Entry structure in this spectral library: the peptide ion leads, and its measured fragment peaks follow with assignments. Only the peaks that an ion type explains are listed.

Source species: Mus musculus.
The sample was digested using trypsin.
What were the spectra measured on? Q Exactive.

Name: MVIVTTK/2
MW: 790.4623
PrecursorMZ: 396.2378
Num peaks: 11
104.05 72 imm M
129.10 73 y1-H2O
130.09 14 y1-NH3
147.11 41 y1
203.12 100 a2
231.12 28 b2
248.16 17 y2
349.21 30 y3
448.28 19 y4
561.36 67 y5
660.43 25 y6
Chance of being right: 99%

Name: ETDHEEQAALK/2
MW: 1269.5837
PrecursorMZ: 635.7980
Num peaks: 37
101.07 3 imm Q
102.06 3 a1
110.07 13 imm H
129.10 32 y1-H2O
130.09 21 y1-NH3
147.11 49 y1
203.10 2 a2
213.09 3 b2-H2O
231.10 3 b2
260.20 20 y2
331.24 4 y3
402.27 4 y4
435.17 3 b7^2
461.68 3 b8-H2O^2
463.24 20 y8^2
465.18 4 b4-H2O
470.68 10 b8^2
483.18 3 b4
520.75 17 y9^2
562.27 3 y10-H2O^2
571.28 10 y10^2
594.21 3 b5-H2O
612.22 3 b5
626.79 100 parent-H2O^2
659.37 5 y6
723.26 4 b6-H2O
741.27 5 b6
788.42 18 y7
851.31 4 b7-H2O
869.32 12 b7
922.35 10 b8-H2O
925.47 4 y8
940.36 18 b8
993.37 13 b9-H2O
1011.40 26 b9
1040.49 9 y9
1124.48 9 b10
Chance of being right: 99%